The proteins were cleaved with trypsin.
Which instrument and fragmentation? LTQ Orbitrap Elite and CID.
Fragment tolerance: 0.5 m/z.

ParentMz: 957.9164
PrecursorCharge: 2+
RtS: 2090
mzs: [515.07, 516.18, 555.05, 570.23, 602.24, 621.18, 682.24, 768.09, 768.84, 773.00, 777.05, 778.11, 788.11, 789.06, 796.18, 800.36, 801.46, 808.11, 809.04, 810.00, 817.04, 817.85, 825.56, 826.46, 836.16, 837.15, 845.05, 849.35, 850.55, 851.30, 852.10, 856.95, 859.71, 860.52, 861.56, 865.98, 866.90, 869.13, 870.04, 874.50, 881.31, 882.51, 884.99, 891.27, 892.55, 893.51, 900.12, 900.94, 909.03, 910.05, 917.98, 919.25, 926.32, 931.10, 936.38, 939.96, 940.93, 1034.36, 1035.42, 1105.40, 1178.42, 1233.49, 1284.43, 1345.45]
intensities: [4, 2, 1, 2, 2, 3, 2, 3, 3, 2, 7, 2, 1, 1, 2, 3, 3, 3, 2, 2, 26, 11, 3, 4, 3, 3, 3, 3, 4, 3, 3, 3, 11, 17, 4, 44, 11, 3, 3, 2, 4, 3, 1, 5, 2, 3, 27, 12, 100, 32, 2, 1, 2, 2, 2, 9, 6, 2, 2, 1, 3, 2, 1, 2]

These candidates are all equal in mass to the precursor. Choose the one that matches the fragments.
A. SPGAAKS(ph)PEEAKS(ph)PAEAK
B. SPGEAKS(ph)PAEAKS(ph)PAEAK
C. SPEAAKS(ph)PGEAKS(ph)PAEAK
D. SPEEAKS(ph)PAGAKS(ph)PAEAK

B - SPGEAKS(ph)PAEAKS(ph)PAEAK. b and y ions that find a matching peak: 13 for A, 15 for B, 11 for C and 12 for D.

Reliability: 95%
Assignments:
b16-H3PO4²⁺: 800.36
y16-H3PO4²⁺: 817.04
y16²⁺: 865.98
y8: 881.31
y8 13C: 882.51
precursor-H3PO4²⁺: 909.03
b10-H3PO4: 936.38
b10: 1034.36
b10 13C: 1035.42
y11: 1178.42